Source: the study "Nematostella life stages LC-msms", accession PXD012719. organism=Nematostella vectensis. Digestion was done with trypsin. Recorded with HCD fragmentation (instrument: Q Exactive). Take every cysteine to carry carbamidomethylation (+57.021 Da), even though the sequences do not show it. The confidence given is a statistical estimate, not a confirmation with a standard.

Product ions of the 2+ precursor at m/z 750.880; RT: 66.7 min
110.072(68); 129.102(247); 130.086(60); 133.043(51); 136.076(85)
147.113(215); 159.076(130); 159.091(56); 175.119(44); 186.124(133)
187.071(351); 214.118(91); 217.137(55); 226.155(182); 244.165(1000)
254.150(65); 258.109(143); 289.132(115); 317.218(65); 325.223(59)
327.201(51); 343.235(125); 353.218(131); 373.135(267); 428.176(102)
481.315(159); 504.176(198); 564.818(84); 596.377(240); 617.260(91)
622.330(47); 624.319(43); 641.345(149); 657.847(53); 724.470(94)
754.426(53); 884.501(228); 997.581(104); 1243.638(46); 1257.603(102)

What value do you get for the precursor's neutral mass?
That works out to 1499.745 Da: (m/z − 1.00728) × 2.

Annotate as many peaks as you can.
mz,ion
147.113,y1 +K
244.165,y2 +P
343.235,y3 +V
596.377,y6 +PGV
724.470,y7 +K
884.501,y8 +C
997.581,y9 +I
564.818,y10^2 +M
622.330,y11^2 +D
657.847,y12^2 +A
187.071,b2 +DA
258.109,b3 +A
373.135,b4 +D
504.176,b5 +M
617.260,b6 +I
1257.603,b12
129.102,y1-H2O
130.086,y1-NH3
226.155,y2-H2O
325.223,y3-H2O
159.076,a2
254.150,internal-PGV
289.132,internal-CK
353.218,internal-PGVV
133.043,immonium C(cam)

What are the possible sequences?
DAADMICKPGVVPK
Reliability: 0.99

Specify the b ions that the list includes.
b2, b3, b4, b5, b6 and b12.